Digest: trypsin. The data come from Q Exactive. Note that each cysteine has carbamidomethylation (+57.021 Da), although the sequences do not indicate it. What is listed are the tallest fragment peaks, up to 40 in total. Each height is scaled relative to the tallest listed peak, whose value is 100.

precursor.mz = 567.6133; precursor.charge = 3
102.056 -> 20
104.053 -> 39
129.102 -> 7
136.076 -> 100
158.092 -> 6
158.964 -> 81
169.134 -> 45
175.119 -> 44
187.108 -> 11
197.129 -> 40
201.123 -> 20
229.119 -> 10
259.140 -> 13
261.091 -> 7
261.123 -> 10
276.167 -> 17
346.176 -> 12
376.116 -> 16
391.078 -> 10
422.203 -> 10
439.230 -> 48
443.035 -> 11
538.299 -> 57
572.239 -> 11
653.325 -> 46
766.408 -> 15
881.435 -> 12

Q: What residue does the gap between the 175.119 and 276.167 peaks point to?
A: Here the gap is 101.048, a match for threonine (T) with its residue mass of 101.048.

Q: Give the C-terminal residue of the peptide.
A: Arginine, i.e. R.

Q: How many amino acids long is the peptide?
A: 14 amino acid residues.

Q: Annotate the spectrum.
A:
| m/z | ion |
|---|---|
| 102.056 | imm(E) |
| 104.053 | imm(M) |
| 136.076 | imm(Y) |
| 158.092 | y1-NH3 |
| 169.134 | internal PV-CO |
| 175.119 | y1 |
| 197.129 | internal PV |
| 201.123 | b2 |
| 229.119 | internal DL |
| 259.140 | y2-NH3 |
| 261.091 | internal ME |
| 261.123 | internal YP |
| 276.167 | y2 |
| 346.176 | b3-H2O |
| 376.116 | internal MED |
| 422.203 | y3-NH3 |
| 439.230 | y3 |
| 538.299 | y4 |
| 572.239 | internal PVMED |
| 653.325 | y5 |
| 766.408 | y6 |
| 881.435 | y7 |

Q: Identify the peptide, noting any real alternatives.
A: LSYPVMEDLDVYTR
Estimated confidence: confident
Close rivals: n/a

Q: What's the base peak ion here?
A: That peak, m/z 136.076, is imm(Y): the immonium ion of tyrosine.

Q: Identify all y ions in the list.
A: y1, y2, y3, y4, y5, y6 and y7.

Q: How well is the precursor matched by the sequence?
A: The calculated m/z equals 567.6115; accordingly, the error equals +3.1 ppm.

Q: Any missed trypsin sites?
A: Count: 0.